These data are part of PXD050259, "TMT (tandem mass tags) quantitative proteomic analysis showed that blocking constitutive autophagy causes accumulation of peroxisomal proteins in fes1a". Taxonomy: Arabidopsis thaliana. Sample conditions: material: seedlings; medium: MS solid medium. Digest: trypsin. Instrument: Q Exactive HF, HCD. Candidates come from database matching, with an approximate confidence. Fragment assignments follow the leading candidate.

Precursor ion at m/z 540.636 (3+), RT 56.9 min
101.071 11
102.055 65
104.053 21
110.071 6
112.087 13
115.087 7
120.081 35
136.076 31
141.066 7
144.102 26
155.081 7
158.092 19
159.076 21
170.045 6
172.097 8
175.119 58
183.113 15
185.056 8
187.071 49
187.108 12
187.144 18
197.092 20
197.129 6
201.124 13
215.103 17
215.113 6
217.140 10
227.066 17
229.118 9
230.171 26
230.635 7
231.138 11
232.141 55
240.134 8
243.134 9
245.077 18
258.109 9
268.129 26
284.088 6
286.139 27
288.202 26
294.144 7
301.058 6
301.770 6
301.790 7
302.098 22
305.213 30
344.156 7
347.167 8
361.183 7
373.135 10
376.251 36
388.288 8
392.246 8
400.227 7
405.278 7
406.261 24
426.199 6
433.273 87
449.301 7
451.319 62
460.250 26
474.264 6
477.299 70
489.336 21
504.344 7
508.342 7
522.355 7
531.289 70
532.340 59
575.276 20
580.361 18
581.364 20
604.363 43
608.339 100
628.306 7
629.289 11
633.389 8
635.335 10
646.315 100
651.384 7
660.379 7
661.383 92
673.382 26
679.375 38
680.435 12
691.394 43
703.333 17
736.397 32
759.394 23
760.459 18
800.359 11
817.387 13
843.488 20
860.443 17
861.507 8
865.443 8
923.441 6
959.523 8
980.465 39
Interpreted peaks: y1 at 175.119, y3 at 361.183, y4 at 474.264, y5 at 531.289, y6 at 646.315, y7 at 759.394, y8 at 860.443, y9 at 959.523, b1 at 433.273, b2 at 532.340, b3 at 661.383, b4 at 760.459, b5 at 861.507, y1-17 at 158.092, y3-17 at 344.156, y6-18 at 628.306, y6-17 at 629.289, b5-18 at 843.488, a1 at 405.278, a2 at 504.344, a3 at 633.389, int IN[Deamidated]G at 286.139, imm Q at 101.071, imm E at 102.055, imm R-17 at 112.087, intact tag at 305.213
Sequence: [TMTpro]-QVEVTIN[Deamidated]GIGER
Confidence: 99%
Modifications: a TMTpro tag on the N-terminus and deamidation on N7 | Formula: C63[13C]7H119N17[15N]2O24 | Explained intensity: 36% | Cleavages seen: 10 of 11 | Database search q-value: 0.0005 | Order taken from the database: G10-E11